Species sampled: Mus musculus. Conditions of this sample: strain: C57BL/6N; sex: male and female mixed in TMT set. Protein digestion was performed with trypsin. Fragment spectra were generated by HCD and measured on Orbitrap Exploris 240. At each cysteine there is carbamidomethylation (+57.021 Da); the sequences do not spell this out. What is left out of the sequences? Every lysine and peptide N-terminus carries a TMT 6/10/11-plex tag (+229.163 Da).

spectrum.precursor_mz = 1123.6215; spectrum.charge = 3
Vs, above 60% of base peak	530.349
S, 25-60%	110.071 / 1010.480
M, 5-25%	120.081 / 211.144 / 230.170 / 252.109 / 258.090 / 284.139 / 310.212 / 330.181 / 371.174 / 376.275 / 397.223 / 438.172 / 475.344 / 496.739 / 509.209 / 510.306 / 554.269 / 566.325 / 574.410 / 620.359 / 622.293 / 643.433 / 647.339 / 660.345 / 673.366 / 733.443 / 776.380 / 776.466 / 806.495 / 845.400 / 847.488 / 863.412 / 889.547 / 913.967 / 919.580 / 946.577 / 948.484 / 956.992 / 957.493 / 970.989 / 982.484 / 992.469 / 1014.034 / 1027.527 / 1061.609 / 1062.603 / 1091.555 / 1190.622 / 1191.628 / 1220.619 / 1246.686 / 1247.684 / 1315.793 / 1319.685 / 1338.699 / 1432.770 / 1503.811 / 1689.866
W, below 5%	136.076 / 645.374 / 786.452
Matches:
1. GCTVESFPLVIAGEHNIPWLLYLPGK | 0.99
Elemental formula: C153[13C]8H248N34[15N]2O40S
Calculated monoisotopic mass: 3367.8408 Da
Precursor error: +0.5 ppm
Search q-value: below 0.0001
Neutral mass: 3367.843 Da
Explained peaks: 110.071 is H immonium | 120.081 is F immonium | 136.076 is Y immonium | 211.144 is PL internal | 230.170 is cleaved tag | 252.109 is HN internal | 284.139 is PW internal | 310.212 is PLV internal | 376.275 is y(1) | 397.223 is IPW internal | 438.172 is GEHN internal | 510.306 is IPWL internal | 530.349 is y(3) | 643.433 is y(4) | 647.339 is b(4) | 673.366 is PWLLY internal | 776.380 is b(5) | 786.452 is PWLLYL internal | 806.495 is y(5) | 845.400 is b(6)-H2O | 863.412 is b(6) | 913.967 is b(15)^2+ | 919.580 is y(6) | 970.989 is b(16)^2+ | 982.484 is a(7) | 992.469 is b(7)-H2O | 1010.480 is b(7) | 1027.527 is b(17)^2+ | 1220.619 is b(9) | 1315.793 is y(9) | 1319.685 is b(10) | 1432.770 is b(11) | 1503.811 is b(12) | 1689.866 is b(14)
Probable second peptide in the scan: GLYGINEDVFLSVPCILGQNGISDVVK, 3+, precursor 1122.28. Ions: 475.344 is y(2) | 574.410 is y(3) | 620.359 is b(4) | 733.443 is b(5) | 776.466 is y(5) | 847.488 is b(6) | 946.577 is y(7) | 1091.555 is b(8) | 1190.622 is b(9)